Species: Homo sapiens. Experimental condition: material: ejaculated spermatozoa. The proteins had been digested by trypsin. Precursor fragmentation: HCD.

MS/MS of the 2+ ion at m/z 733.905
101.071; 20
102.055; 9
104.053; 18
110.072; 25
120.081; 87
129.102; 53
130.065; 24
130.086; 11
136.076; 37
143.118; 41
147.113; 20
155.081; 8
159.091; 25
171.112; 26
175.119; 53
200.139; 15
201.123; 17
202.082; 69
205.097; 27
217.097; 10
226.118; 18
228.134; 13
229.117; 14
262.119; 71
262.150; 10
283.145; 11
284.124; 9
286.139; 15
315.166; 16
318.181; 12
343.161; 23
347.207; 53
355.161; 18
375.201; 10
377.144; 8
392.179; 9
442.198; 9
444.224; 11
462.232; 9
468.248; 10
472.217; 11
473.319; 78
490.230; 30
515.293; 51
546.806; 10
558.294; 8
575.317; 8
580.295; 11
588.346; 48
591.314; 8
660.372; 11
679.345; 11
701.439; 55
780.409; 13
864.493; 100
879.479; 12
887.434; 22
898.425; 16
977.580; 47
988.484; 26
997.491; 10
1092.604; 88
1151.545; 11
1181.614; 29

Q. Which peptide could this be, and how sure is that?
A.
  FGGIDLYIN[Deamidated]GIKR (confidence 0.99)

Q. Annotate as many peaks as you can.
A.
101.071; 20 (?)
102.055; 9 (?)
104.053; 18 (?)
110.072; 25 (?)
120.081; 87 (Imm-F)
129.102; 53 (?)
130.065; 24 (?)
130.086; 11 (?)
136.076; 37 (Imm-Y)
143.118; 41 (?)
147.113; 20 (?)
155.081; 8 (?)
159.091; 25 (?)
171.112; 26 (?)
175.119; 53 (y1)
200.139; 15 (?)
201.123; 17 (internal ID-CO)
202.082; 69 (?)
205.097; 27 (b2)
217.097; 10 (?)
226.118; 18 (?)
228.134; 13 (internal GGI)
229.117; 14 (internal ID)
262.119; 71 (b3)
262.150; 10 (?)
283.145; 11 (?)
284.124; 9 (?)
286.139; 15 (internal GID)
315.166; 16 (?)
318.181; 12 (?)
343.161; 23 (internal GGID)
347.207; 53 (a4)
355.161; 18 (?)
375.201; 10 (b4)
377.144; 8 (?)
392.179; 9 (internal DLY)
442.198; 9 (?)
444.224; 11 (?)
462.232; 9 (a5)
468.248; 10 (?)
472.217; 11 (b5-H2O)
473.319; 78 (y4)
490.230; 30 (b5)
515.293; 51 (?)
546.806; 10 (y9++)
558.294; 8 (?)
575.317; 8 (?)
580.295; 11 (?)
588.346; 48 (y5)
591.314; 8 (?)
660.372; 11 (y12++)
679.345; 11 (?)
701.439; 55 (?)
780.409; 13 (?)
864.493; 100 (y7)
879.479; 12 (?)
887.434; 22 (?)
898.425; 16 (?)
977.580; 47 (y8)
988.484; 26 (?)
997.491; 10 (?)
1092.604; 88 (y9)
1151.545; 11 (?)
1181.614; 29 (?)
Likely also present: AVFYTWADPVGSR, charge 2, m/z 734.87; its peaks: b2 171.112, y2 262.150, b3 318.181, y5 515.293, y8 887.434, y9 988.484, y10 1151.545